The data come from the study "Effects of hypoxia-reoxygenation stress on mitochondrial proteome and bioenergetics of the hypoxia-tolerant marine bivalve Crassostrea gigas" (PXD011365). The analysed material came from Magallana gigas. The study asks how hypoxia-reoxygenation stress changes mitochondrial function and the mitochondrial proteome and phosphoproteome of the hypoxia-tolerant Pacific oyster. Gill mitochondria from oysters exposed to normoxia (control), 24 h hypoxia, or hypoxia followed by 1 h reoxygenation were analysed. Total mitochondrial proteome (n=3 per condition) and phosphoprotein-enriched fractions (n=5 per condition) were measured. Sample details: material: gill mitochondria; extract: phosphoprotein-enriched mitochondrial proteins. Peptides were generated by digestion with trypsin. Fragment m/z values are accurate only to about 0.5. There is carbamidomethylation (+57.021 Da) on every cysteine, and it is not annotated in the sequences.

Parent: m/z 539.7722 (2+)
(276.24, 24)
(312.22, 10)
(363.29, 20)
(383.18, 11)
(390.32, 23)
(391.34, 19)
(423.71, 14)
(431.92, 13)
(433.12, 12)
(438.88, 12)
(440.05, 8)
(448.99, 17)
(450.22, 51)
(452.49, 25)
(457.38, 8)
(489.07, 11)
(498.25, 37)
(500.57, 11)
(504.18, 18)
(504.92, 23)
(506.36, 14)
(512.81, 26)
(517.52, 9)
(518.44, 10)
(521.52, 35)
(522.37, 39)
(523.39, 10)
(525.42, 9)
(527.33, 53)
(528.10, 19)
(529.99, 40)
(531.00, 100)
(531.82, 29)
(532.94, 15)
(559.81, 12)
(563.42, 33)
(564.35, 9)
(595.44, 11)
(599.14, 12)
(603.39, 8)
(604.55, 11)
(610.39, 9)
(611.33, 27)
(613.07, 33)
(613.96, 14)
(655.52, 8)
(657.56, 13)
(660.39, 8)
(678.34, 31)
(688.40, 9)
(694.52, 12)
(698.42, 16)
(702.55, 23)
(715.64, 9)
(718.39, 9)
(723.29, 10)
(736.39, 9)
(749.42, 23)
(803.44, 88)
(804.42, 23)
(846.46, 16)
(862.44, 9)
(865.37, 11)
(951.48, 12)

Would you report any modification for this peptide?
No modification to report.

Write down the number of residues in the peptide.
Residue count: 10.

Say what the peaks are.
276.24 -> y2, 312.22 -> b3-H2O, 363.29 -> y3, 383.18 -> b4-H2O, 431.92 -> y8++, 450.22 -> y4, 498.25 -> b5-H2O, 531.00 -> precursor-H2O++, 563.42 -> y5, 564.35 -> y5 isotope, 611.33 -> b6-H2O, 660.39 -> y6-H2O, 678.34 -> y6, 698.42 -> b7-H2O, 749.42 -> y7, 803.44 -> b8, 804.42 -> b8 isotope, 862.44 -> y8

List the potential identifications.
- ESIADLSSTR (almost certain)

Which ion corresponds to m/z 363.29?
The peak at m/z 363.29 is y3: the last 3 residues (STR), charge 1+.

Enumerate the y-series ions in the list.
y2, y3, y4, y5, y6, y7 and y8.

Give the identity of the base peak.
The m/z 531.00 peak is precursor-H2O++, meaning the whole peptide after loss of water.

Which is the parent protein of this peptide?
Epidermal growth factor receptor substrate 15 (A0A8W8IM11), residues 1138 to 1147; number of other genes with the same peptide: 6.